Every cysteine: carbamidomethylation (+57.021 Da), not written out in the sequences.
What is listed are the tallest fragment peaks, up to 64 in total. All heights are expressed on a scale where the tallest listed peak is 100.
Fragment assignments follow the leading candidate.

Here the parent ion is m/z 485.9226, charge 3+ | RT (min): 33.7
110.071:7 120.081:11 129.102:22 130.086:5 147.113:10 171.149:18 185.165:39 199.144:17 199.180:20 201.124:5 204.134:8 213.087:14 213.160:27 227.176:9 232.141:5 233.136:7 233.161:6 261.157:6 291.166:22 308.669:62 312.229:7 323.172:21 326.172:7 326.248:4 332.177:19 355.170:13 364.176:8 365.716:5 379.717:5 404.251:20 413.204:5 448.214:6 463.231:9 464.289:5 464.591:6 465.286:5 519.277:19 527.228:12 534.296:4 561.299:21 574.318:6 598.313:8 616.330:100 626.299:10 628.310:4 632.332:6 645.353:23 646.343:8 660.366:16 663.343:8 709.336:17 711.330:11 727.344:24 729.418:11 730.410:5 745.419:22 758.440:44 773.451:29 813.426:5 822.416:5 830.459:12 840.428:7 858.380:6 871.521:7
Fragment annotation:
| m/z | ion |
|---|---|
| 147.113 | y1 |
| 204.134 | y2 |
| 291.166 | y3 |
| 404.251 | y4 |
| 519.277 | y5 |
| 616.330 | y6 |
| 308.669 | y6^2+ |
| 729.418 | y7 |
| 830.459 | y8 |
| 527.228 | b4 |
| 626.299 | b5 |
| 727.344 | b6 |
| 364.176 | b6^2+ |
| 840.428 | b7 |
| 129.102 | y1-18 |
| 130.086 | y1-17 |
| 646.343 | y12-17^2+ |
| 326.172 | b3-64 |
| 463.231 | b4-64 |
| 663.343 | b6-64 |
| 709.336 | b6-18 |
| 355.170 | b6-18^2+ |
| 822.416 | b7-18 |
| 464.591 | precursor-64^3+ |
| 201.124 | internal VT |
| 213.087 | internal PD |
| 413.204 | internal PDIS |
| 110.071 | imm(H) |
Assignment: M[+15.9949]LEHVTLPDISGK (firm, 99%)
PTMs: oxidation on M1
Elemental formula: C63H106N16O21S
Monoisotopic mass: 1454.7439 Da
Precursor error: +1.4 ppm
Bonds covered: 9 of 12
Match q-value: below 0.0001
Measured neutral mass: 1454.746 Da
Residues the ladder does not order: M1-H4
Further peaks fit a co-eluting peptide: VLLADVVNK [z=2] - b2 213.160, y2 261.157, y5 574.318, y6 645.353, y7 758.440, y8 871.521

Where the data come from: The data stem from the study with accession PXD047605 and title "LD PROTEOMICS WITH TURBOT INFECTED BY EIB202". The sample under study is from Scophthalmus maximus. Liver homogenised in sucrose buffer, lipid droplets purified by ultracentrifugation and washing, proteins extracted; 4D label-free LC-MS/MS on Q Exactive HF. Experimental condition: material: liver lipid droplets; time: 48 hours post-injection; treatment: PBS injection (control). Proteolysis was carried out with trypsin. Acquisition: HCD on Q Exactive HF.